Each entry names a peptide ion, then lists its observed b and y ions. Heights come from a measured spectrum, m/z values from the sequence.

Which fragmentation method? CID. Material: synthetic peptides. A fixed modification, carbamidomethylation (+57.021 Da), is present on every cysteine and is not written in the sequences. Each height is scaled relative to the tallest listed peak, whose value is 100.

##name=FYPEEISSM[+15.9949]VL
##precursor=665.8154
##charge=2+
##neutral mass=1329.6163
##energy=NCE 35
m/z (Th) | Relative intensity | Ion
231.170 | 1 | y2
311.139 | 2 | b2
378.206 | 3 | y3
408.192 | 1 | b3
465.238 | 8 | y4
537.234 | 6 | b4
552.270 | 80 | y5
666.277 | 1 | b5
779.361 | 100 | b6
794.396 | 7 | y7
866.393 | 9 | b7
923.439 | 2 | y8
953.425 | 1 | b8
1020.492 | 4 | y9
1100.460 | 7 | b9
1183.555 | 1 | y10
1199.529 | 8 | b10

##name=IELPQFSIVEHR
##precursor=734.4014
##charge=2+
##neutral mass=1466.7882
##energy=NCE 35
m/z (Th) | Relative intensity | Ion
243.134 | 8 | b2
312.178 | 7 | y2
356.218 | 4 | b3
441.220 | 7 | y3
444.240 | 1 | y7++
453.271 | 1 | b4
508.270 | 3 | y8++
540.289 | 9 | y4
556.796 | 100 | y9++
581.329 | 1 | b5
613.338 | 75 | y10++
647.346 | 1 | b11++
653.373 | 5 | y5
677.859 | 6 | y11++
728.398 | 1 | b6
740.405 | 7 | y6
815.430 | 2 | b7
887.473 | 15 | y7
928.514 | 2 | b8
1015.532 | 3 | y8
1027.582 | 3 | b9
1112.585 | 33 | y9
1156.625 | 3 | b10
1225.669 | 4 | y10
1293.684 | 3 | b11
1354.711 | 1 | y11

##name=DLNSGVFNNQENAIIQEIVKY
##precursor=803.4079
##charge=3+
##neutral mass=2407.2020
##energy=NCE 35
m/z (Th) | Relative intensity | Ion
229.118 | 1 | b2
310.176 | 27 | y2
326.189 | 1 | y5++
343.161 | 5 | b3
390.219 | 2 | y6++
409.245 | 8 | y3
430.193 | 3 | b4
446.761 | 3 | y7++
487.215 | 6 | b5
503.303 | 3 | y8++
522.329 | 5 | y4
586.283 | 32 | b6
651.371 | 10 | y5
660.364 | 5 | y11++
724.393 | 8 | y12++
733.352 | 16 | b7
779.430 | 19 | y6
781.415 | 43 | y13++
838.436 | 11 | y14++
847.394 | 8 | b8
892.514 | 31 | y7
911.970 | 54 | y15++
961.437 | 6 | b9
961.505 | 6 | y16++
990.015 | 6 | y17++
1005.598 | 16 | y8
1033.531 | 20 | y18++
1076.635 | 4 | y9
1089.496 | 12 | b10
1090.553 | 29 | y19++
1114.071 | 100 | b20++
1147.095 | 1 | y20++
1190.678 | 7 | y10
1218.539 | 3 | b11
1319.721 | 1 | y11
1332.582 | 2 | b12
1403.619 | 11 | b13
1447.779 | 1 | y12
1516.703 | 11 | b14
1629.787 | 7 | b15
1757.845 | 1 | b16
1886.888 | 1 | b17
1999.972 | 2 | b18

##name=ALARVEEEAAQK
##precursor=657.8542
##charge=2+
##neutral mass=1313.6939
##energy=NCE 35
m/z (Th) | Relative intensity | Ion
185.128 | 1 | b2
256.166 | 1 | b3
275.171 | 8 | y2
338.169 | 1 | y6++
346.208 | 12 | y3
385.214 | 1 | b7++
412.267 | 5 | b4
417.246 | 28 | y4
449.735 | 14 | b8++
452.225 | 1 | y8++
485.254 | 23 | b9++
511.335 | 7 | b5
520.772 | 5 | b10++
530.275 | 5 | y9++
546.288 | 30 | y5
565.794 | 5 | y10++
584.801 | 3 | b11++
622.336 | 4 | y11++
640.378 | 39 | b6
675.331 | 14 | y6
769.420 | 49 | b7
804.373 | 9 | y7
898.463 | 73 | b8
903.442 | 10 | y8
969.500 | 55 | b9
1040.537 | 100 | b10
1059.543 | 2 | y9
1130.580 | 1 | y10
1168.596 | 71 | b11

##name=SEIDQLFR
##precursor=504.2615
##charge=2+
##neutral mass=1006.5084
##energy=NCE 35
m/z (Th) | Relative intensity | Ion
175.119 | 7 | y1
217.082 | 54 | b2
282.169 | 1 | y4++
322.187 | 36 | y2
330.166 | 14 | b3
339.682 | 2 | y5++
396.224 | 23 | y6++
435.271 | 17 | y3
445.193 | 7 | b4
460.745 | 2 | y7++
563.330 | 17 | y4
573.251 | 6 | b5
678.357 | 67 | y5
686.336 | 16 | b6
791.441 | 100 | y6
833.404 | 8 | b7
920.484 | 1 | y7